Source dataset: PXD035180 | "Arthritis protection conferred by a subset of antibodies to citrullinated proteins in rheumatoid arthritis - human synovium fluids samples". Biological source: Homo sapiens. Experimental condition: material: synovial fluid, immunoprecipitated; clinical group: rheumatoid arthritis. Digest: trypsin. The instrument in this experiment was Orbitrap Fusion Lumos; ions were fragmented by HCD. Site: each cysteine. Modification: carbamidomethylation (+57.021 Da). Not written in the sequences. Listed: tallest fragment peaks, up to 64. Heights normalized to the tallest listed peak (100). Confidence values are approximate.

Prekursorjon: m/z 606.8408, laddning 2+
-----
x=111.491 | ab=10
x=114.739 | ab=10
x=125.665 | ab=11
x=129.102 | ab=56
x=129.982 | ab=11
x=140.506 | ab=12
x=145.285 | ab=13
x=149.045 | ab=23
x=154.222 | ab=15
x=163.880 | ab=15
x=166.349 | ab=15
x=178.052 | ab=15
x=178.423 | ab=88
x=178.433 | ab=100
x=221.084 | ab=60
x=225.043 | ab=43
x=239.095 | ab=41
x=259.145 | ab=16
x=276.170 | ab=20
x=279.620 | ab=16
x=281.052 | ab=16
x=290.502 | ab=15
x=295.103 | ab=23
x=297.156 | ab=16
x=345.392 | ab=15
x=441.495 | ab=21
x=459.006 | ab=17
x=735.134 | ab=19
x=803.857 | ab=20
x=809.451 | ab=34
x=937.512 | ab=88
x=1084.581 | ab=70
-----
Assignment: KFQSVFTVTR
Estimated confidence: 85%
Other contenders: none of these [15%]
Modifications: none
Theoretical neutral mass: 1211.6663 Da
Mass error: +0.7 ppm
Explained intensity: 24%
Bond coverage: 4 of 9
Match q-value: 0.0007
Specificity: one end was not made by the enzyme
Ions assigned:
  259.15 b2-NH3
  276.17 b2
  809.45 y7
  937.51 b8
  1084.58 y9